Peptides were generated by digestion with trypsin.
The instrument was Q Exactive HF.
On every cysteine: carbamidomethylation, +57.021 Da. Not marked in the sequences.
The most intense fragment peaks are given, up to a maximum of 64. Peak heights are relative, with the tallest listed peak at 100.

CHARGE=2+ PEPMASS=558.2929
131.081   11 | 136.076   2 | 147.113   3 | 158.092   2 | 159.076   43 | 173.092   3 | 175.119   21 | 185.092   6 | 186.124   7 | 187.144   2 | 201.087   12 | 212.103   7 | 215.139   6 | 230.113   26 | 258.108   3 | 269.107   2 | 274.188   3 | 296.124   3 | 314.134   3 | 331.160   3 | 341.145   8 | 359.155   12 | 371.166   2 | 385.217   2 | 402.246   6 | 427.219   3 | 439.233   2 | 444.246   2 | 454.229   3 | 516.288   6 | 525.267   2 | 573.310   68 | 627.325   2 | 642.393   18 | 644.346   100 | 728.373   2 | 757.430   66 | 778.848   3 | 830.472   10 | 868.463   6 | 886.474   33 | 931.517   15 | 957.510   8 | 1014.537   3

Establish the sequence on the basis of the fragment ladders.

Precursor record: m/z 558.2929 | charge 2+ | neutral mass 1114.571 Da.

In the y series, reading runs from the C-terminus and begins at water plus a proton (19.018):
y1 175.119: +156.101 = R
y2 274.188: +99.069 = V
y3 402.246: +128.058 = Q
y4 516.288: +114.042 = N
y5 573.310: +57.022 = G
y6 644.346: +71.036 = A
y7 757.430: +113.084 = L/I
y8 886.474: +129.044 = E
y9 957.510: +71.036 = A
y10 1014.537: +57.027 = G
Gap between the last y ion and the whole peptide (MH+): 101.04 = T

Beginning at a proton (1.007), read the b ions from the N-terminus:
b2 159.076: +158.069 = a mass that would fit A + S, or G + T
b3 230.113: +71.037 = A
b4 359.155: +129.042 = E

Peptide match TGAELAGNQVR; calc. mass 1114.573 Da. These steps cannot tell L from I.

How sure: 99%
Assigned peaks: 175.12 (y1), 274.19 (y2), 402.25 (y3), 516.29 (y4), 573.31 (y5), 644.35 (y6), 757.43 (y7), 886.47 (y8), 957.51 (y9), 1014.54 (y10), 159.08 (b2), 230.11 (b3), 359.16 (b4), 158.09 (y1-NH3), 385.22 (y3-NH3), 627.33 (y6-NH3), 868.46 (y8-H2O), 212.10 (b3-H2O), 341.15 (b4-H2O), 454.23 (b5-H2O), 525.27 (b6-H2O), 131.08 (a2), 331.16 (a4), 173.09 (int AE-CO), 201.09 (int AE), 258.11 (int GAE), 371.17 (int AGNQ)